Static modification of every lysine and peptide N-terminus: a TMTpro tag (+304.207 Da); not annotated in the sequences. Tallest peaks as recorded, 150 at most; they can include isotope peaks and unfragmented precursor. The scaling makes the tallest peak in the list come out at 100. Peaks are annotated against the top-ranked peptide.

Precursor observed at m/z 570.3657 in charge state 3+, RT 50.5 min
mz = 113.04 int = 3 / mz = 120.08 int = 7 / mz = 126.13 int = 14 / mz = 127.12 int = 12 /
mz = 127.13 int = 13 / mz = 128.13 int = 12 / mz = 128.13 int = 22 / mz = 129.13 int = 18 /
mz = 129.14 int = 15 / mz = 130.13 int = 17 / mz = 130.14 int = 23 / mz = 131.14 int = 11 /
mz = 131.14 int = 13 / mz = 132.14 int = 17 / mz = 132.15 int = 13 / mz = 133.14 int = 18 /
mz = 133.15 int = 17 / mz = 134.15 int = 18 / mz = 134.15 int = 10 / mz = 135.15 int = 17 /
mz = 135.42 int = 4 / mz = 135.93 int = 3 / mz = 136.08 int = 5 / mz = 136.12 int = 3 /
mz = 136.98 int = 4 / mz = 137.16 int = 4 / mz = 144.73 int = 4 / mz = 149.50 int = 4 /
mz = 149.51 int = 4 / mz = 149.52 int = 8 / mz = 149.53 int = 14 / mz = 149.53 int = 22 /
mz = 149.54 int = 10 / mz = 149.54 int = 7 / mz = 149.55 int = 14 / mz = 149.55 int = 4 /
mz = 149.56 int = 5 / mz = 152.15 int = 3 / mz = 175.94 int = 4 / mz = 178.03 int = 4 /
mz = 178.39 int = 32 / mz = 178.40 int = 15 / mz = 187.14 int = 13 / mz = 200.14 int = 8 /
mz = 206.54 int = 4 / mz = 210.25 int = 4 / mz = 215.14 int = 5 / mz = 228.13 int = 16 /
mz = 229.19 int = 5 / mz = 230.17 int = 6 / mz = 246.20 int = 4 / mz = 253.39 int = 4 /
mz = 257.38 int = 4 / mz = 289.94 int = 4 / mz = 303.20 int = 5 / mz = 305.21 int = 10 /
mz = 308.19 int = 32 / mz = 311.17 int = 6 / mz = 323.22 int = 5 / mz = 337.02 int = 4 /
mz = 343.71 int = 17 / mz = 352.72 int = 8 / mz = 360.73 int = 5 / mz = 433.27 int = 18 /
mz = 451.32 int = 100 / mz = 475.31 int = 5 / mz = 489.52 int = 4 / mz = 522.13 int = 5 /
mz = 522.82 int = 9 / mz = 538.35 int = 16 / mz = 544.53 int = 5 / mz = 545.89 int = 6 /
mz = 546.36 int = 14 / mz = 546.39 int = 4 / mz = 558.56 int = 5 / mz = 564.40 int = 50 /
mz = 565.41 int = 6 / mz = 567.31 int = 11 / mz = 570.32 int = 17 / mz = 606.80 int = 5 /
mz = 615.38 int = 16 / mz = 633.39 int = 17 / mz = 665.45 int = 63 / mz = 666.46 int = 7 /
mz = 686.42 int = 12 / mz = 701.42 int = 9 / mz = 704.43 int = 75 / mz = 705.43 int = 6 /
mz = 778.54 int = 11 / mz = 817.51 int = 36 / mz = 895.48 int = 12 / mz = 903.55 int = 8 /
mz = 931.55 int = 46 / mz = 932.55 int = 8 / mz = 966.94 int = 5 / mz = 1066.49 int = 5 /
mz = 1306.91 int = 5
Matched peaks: 451.32 is y1, 704.43 is b4, 665.45 is y3, 564.40 is y2, 931.55 is b6, 817.51 is b5, 130.14 is tag reporter, 128.13 is tag reporter, 133.14 is tag reporter, 433.27 is b1, 134.15 is tag reporter, 129.13 is tag reporter, 132.14 is tag reporter, 133.15 is tag reporter, 633.39 is b3, 130.13 is tag reporter, 135.15 is tag reporter, 615.38 is b3-H2O, 228.13 is internal LN, 129.14 is tag reporter, 546.36 is b2, 126.13 is tag reporter, 127.13 is tag reporter, 132.15 is tag reporter, 131.14 is tag reporter, 187.14 is internal IT-CO, 686.42 is b4-H2O, 128.13 is tag reporter, 127.12 is tag reporter, 778.54 is y4, 131.14 is tag reporter, 134.15 is tag reporter, 305.21 is intact tag, 932.55 is b6 isotope, 903.55 is a6, 200.14 is internal LN-CO, 666.46 is y3 isotope, 565.41 is y2 isotope, 705.43 is b4 isotope, 215.14 is internal IT, 546.39 is y2-H2O
Candidate: QLSALNITIK, 99%
PTMs: only the fixed ones; Monoisotopic mass: 1708.0744 Da; Explained intensity: 66%; Backbone bonds with an ion: 9 of 9; Protein match: Asparagine--tRNA ligase, cytoplasmic (DED81, P38707); Protein's organism: Saccharomyces cerevisiae; Precursor neutral mass: 1708.075 Da; Residues whose order the peaks leave open: none

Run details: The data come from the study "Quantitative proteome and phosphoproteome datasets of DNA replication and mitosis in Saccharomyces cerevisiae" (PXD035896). The sample material stems from Saccharomyces cerevisiae. Sample conditions: strain: W303; material: cells; genotype: wild type; medium: YEPD (yeast extract, peptone, glucose); method: TMT isobaric labelling. enzyme=trypsin. The spectra were recorded with HCD fragmentation.